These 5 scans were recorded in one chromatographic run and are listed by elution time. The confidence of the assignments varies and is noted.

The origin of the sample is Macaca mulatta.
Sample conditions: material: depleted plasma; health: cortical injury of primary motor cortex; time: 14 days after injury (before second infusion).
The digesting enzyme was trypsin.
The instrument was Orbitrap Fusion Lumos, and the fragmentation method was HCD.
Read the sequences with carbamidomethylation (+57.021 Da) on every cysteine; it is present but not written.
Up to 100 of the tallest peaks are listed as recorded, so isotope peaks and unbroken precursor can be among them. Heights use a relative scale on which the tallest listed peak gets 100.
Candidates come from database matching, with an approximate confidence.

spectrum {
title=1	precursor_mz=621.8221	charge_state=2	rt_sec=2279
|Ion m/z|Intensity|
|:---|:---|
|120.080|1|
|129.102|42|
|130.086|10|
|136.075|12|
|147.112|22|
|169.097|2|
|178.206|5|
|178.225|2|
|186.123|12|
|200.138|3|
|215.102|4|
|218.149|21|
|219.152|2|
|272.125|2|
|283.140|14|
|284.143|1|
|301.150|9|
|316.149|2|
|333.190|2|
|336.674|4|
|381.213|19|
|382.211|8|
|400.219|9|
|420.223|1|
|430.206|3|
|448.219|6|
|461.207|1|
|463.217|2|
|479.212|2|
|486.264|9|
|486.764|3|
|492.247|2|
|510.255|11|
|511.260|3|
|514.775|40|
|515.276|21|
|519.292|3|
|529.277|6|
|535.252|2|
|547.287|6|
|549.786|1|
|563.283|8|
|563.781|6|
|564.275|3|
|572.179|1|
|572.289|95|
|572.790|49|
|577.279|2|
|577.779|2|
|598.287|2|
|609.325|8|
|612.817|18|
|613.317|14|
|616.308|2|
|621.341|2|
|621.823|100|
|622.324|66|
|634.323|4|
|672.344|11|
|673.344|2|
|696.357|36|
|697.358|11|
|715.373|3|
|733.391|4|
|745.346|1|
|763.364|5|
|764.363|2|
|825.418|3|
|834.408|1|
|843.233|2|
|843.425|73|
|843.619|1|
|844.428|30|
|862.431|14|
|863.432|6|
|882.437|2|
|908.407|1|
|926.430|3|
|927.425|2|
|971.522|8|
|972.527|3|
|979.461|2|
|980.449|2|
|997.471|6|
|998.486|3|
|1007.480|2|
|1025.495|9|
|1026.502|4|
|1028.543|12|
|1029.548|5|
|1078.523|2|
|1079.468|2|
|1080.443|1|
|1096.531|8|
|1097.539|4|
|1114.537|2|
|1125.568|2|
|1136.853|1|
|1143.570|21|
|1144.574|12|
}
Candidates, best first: {"KLTFNEEYAK": "30%"}
Marked peaks: 120.080 imm. F, 129.102 y1-H2O, 130.086 y1-NH3, 136.075 imm. Y, 147.112 y1, 200.138 y2-H2O, 218.149 y2, 219.152 y2 isotope, 381.213 y3, 492.247 y4-H2O, 510.255 y4, 511.260 y4 isotope, 612.817 precursor-H2O^2+, 613.317 precursor-H2O^2+ isotope, 621.823 precursor^2+, 622.324 precursor^2+ isotope, 715.373 b6-H2O, 733.391 b6, 862.431 b7, 863.432 b7 isotope, 1007.480 b8-H2O, 1025.495 b8, 1026.502 b8 isotope, 1078.523 b9-H2O, 1096.531 b9, 1097.539 b9 isotope, 1114.537 y9

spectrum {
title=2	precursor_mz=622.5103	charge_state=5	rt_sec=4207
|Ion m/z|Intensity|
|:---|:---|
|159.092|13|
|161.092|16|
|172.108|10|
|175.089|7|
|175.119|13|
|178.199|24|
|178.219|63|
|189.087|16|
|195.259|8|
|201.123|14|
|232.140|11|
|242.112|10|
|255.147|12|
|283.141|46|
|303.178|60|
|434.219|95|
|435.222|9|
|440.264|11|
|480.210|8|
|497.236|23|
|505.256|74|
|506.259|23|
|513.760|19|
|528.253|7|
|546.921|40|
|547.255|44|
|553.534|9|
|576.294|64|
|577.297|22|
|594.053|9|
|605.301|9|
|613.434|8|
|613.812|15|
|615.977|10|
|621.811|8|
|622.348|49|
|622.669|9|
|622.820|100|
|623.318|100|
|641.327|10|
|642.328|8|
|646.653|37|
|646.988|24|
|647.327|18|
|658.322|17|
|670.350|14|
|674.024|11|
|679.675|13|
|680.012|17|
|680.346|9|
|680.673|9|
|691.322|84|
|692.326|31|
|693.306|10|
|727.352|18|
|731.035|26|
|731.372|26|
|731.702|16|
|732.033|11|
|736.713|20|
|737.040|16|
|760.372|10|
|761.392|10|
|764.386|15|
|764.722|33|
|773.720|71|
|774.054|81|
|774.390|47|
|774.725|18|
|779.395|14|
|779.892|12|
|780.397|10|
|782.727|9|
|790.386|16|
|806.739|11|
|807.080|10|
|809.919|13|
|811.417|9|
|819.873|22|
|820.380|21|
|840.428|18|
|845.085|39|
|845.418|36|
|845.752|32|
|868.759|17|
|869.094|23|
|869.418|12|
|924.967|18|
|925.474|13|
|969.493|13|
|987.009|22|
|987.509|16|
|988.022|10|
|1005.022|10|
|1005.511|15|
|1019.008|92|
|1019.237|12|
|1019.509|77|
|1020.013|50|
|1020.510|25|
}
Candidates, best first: {"TSAGM[Oxidation]RQPQLISRDWHGVPGQVDAAMAGR": "99%"}
Marked peaks: 159.092 imm. W, 161.092 a2, 175.119 y1, 189.087 b2, 201.123 int(IS), 232.140 y2, 242.112 b3-H2O, 283.141 int(PGQ), 303.178 y3, 434.219 y4, 435.222 y4 isotope, 497.236 int(PGQVD), 505.256 y5, 506.259 y5 isotope, 528.253 y11-NH3^2+, 576.294 y6, 577.297 y6 isotope, 646.653 b17^3+, 646.988 b17^3+ isotope, 647.327 b17^3+ 2nd isotope, 679.675 b18^3+, 680.012 b18^3+ isotope, 680.346 b18^3+ 2nd isotope, 691.322 y7, 692.326 y7 isotope, 731.035 b20^3+, 731.372 b20^3+ isotope, 731.702 b20^3+ 2nd isotope, 732.033 b20^3+ 3rd isotope, 773.720 b21^3+, 774.054 b21^3+ isotope, 774.390 b21^3+ 2nd isotope, 774.725 b21^3+ 3rd isotope, 779.395 b14^2+, 779.892 b14^2+ isotope, 780.397 b14^2+ 2nd isotope, 790.386 y8, 806.739 b22^3+, 807.080 b22^3+ isotope, 845.085 b23^3+, 845.418 b23^3+ isotope, 845.752 b23^3+ 2nd isotope, 868.759 b24^3+, 869.094 b24^3+ isotope, 1019.008 b18^2+, 1019.509 b18^2+ isotope, 1020.013 b18^2+ 2nd isotope, 1020.510 b18^2+ 3rd isotope

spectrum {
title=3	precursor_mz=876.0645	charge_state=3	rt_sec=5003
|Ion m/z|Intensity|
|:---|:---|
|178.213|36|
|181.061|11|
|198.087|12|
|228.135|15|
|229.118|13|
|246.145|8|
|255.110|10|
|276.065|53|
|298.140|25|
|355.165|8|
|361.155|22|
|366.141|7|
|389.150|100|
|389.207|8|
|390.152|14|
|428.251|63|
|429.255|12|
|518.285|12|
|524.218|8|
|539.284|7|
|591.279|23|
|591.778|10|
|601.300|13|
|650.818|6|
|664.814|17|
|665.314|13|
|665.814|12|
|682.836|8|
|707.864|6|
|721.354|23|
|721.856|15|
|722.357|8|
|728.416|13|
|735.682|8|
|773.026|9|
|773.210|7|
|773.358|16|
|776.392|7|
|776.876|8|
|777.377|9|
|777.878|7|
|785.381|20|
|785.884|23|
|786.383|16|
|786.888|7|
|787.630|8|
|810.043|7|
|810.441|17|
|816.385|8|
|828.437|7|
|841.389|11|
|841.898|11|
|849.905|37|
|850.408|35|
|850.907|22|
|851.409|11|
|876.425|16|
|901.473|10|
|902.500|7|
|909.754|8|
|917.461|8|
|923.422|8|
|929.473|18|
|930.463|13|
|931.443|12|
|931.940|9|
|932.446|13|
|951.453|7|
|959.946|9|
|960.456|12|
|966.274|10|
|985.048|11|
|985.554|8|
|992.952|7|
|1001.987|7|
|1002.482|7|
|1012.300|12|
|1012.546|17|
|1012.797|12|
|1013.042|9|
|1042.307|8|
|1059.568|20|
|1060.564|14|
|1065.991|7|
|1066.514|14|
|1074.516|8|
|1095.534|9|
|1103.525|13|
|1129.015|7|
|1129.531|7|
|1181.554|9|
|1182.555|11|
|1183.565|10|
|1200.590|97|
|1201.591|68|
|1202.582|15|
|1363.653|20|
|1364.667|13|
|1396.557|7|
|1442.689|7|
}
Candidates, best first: none found

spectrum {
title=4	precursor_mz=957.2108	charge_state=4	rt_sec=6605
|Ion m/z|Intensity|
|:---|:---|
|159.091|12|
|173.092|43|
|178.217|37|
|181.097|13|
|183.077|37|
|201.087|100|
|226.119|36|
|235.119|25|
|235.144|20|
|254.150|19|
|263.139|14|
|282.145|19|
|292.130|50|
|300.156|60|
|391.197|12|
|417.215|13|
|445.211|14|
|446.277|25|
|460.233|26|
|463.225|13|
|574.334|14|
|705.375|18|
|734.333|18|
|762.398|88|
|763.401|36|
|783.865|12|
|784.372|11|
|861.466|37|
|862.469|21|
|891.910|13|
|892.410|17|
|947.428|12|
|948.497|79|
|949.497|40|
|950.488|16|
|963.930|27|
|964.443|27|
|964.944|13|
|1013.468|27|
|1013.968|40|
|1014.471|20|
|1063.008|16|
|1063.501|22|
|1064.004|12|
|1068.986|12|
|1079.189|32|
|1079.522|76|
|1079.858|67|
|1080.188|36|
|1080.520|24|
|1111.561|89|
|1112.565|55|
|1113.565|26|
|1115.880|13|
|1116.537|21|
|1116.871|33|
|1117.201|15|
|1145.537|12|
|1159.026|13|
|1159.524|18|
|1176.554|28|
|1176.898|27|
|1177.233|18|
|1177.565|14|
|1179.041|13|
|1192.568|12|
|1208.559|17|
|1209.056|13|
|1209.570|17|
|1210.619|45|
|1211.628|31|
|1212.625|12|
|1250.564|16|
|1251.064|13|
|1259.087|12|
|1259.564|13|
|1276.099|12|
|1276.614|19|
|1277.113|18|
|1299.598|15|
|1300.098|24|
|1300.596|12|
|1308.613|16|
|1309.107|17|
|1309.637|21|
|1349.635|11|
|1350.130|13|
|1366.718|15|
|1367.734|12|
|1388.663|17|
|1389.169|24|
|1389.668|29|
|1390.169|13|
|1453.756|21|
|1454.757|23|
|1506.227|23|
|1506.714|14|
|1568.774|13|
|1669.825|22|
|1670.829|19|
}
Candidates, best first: {"EAVYQPQPHPQPAPYGHCVTDSGVVYSVGMQWLK": "99%"}
Marked peaks: 159.091 imm. W, 173.092 a2, 183.077 b2-H2O, 201.087 b2, 226.119 int(QP), 235.119 int(PH), 235.144 int(VY-CO), 263.139 int(VY), 282.145 b3-H2O, 292.130 int(YQ), 300.156 b3, 391.197 int(VYQ), 445.211 b4-H2O, 446.277 y3, 460.233 int(PQPH), 463.225 b4, 574.334 y4, 705.375 y5, 762.398 y6, 763.401 y6 isotope, 861.466 y7, 862.469 y7 isotope, 948.497 y8, 949.497 y8 isotope, 1079.189 y29^3+, 1079.522 y29^3+ isotope, 1079.858 y29^3+ 2nd isotope, 1080.188 y29^3+ 3rd isotope, 1111.561 y9, 1112.565 y9 isotope, 1113.565 y9 2nd isotope, 1210.619 y10, 1211.628 y10 isotope, 1212.625 y10 2nd isotope, 1250.564 b23-NH3^2+, 1251.064 b23-NH3^2+ isotope, 1276.099 y23^2+, 1299.598 b24-H2O^2+, 1300.098 b24-H2O^2+ isotope, 1300.596 b24-H2O^2+ 2nd isotope, 1308.613 b24^2+, 1309.107 b24^2+ isotope, 1349.635 b25-NH3^2+, 1350.130 b25-NH3^2+ isotope, 1366.718 y12, 1388.663 y25^2+, 1389.169 y25^2+ isotope, 1389.668 y25^2+ 2nd isotope, 1390.169 y25^2+ 3rd isotope, 1453.756 y13, 1454.757 y13 isotope, 1568.774 y14, 1669.825 y15, 1670.829 y15 isotope

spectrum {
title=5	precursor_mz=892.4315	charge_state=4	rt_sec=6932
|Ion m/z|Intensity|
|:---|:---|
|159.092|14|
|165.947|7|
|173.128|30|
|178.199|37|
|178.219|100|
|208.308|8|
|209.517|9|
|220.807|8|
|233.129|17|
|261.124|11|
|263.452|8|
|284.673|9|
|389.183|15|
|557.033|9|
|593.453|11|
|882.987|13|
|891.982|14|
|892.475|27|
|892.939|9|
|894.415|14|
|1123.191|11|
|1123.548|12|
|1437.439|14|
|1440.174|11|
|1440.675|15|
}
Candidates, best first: no confident match